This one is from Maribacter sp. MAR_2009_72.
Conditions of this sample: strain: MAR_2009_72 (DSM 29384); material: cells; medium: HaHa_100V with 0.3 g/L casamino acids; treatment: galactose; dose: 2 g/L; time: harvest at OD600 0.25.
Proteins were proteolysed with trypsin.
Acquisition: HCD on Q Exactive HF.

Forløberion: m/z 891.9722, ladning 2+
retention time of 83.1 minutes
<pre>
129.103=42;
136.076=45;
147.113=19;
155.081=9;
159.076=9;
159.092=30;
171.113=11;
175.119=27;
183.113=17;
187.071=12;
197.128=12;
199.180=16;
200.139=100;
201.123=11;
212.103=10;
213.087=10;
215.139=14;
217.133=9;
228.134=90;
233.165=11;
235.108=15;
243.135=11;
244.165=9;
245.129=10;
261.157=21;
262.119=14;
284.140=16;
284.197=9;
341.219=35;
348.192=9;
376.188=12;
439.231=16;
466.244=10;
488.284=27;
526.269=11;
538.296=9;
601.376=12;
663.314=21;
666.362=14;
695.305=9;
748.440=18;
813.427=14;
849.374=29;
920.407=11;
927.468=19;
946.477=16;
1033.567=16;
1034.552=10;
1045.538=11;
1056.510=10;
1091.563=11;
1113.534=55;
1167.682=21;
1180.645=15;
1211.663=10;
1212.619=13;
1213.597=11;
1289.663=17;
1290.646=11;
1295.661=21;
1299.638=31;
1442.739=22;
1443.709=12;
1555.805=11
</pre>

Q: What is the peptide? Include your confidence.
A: NIIFDFGDIFINLNK
Assignment confidence: 99%
Other possibilities: nothing close

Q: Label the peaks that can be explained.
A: 129.103 y1-18; 147.113 y1; 200.139 a2; 228.134 b2; 261.157 y2; 341.219 b3; 376.188 int. IFD; 488.284 b4; 601.376 y5; 748.440 y6; 1033.567 y9; 1180.645 y10; 1295.661 b11; 1442.739 y12; 1555.805 y13

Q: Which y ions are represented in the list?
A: y1, y2, y5, y6, y9, y10, y12 and y13.

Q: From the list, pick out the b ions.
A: b2, b3, b4 and b11.

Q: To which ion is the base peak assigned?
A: m/z 200.139 is labelled a2, which refers to the first 2 residues (NI), charge 1+, minus CO.

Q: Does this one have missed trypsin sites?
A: No.